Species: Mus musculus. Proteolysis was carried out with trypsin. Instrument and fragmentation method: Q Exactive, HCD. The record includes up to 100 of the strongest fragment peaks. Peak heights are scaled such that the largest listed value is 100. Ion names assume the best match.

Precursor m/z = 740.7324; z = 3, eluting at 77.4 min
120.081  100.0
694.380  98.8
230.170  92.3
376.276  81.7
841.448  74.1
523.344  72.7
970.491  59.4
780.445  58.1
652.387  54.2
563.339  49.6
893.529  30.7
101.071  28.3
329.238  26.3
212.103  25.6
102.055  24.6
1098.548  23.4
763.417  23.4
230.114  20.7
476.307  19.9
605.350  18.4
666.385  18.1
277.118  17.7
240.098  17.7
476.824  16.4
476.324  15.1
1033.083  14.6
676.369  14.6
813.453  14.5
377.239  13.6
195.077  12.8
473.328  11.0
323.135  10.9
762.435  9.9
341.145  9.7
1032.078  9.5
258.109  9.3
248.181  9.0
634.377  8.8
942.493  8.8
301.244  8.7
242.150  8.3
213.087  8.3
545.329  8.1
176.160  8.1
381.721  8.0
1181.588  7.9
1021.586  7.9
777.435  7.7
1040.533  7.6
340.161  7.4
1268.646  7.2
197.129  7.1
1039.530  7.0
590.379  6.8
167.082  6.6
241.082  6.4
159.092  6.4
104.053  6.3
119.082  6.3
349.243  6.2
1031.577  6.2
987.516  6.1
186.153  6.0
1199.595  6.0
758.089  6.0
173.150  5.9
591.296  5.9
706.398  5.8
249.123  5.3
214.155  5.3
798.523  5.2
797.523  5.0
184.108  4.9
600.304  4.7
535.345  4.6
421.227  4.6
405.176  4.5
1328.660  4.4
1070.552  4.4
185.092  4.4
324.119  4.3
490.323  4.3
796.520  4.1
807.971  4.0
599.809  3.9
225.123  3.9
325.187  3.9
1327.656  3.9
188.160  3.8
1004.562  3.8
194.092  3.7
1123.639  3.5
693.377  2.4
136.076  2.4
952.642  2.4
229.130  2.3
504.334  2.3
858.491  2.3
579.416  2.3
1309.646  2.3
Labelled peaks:
- 376.276: y1 +K[TMT6plex]
- 523.344: y2 +F
- 652.387: y3 +E
- 780.445: y4 +Q
- 893.529: y5 +I
- 1021.586: y6 +Q
- 329.238: b1 +[TMT6plex]-V
- 476.307: b2 +F
- 563.339: b3 +S
- 694.380: b4 +M
- 841.448: b5 +F
- 970.491: b6 +E
- 1098.548: b7 +Q
- 1199.595: b8 +T
- 1327.656: b9 +Q
- 634.377: y3-H2O
- 762.435: y4-H2O
- 763.417: y4-NH3
- 381.721: y4-H2O²⁺
- 1004.562: y6-NH3
- 545.329: b3-H2O
- 676.369: b4-H2O
- 1181.588: b8-H2O
- 1309.646: b9-H2O
- 301.244: a1
- 535.345: a3
- 666.385: a4
- 813.453: a5
- 942.493: a6
- 1070.552: a7
- 212.103: internal QT-H2O
- 214.155: internal QI-CO
- 230.114: internal QT
- 240.098: internal EQ-H2O
- 242.150: internal QI
- 249.123: internal FE-CO
- 258.109: internal EQ
- 277.118: internal FE
- 405.176: internal FEQ
- 101.071: immonium Q
- 102.055: immonium E
- 104.053: immonium M
- 120.081: immonium F
- 230.170: intact tag
- 1328.660: b9 13C
Candidates, best first:
#1 [TMT6plex]-VFSMFEQTQIQEFK[TMT6plex] [0.99]
Mods: a TMT 6/10/11-plex tag on the N-terminus and a TMT 6/10/11-plex tag on K14 | Calculated mass: 2219.1702 Da | Matched intensity: 76% | Measured neutral mass: 2219.175 Da | Specificity: one end was not made by the enzyme | Stretches of unproven order: none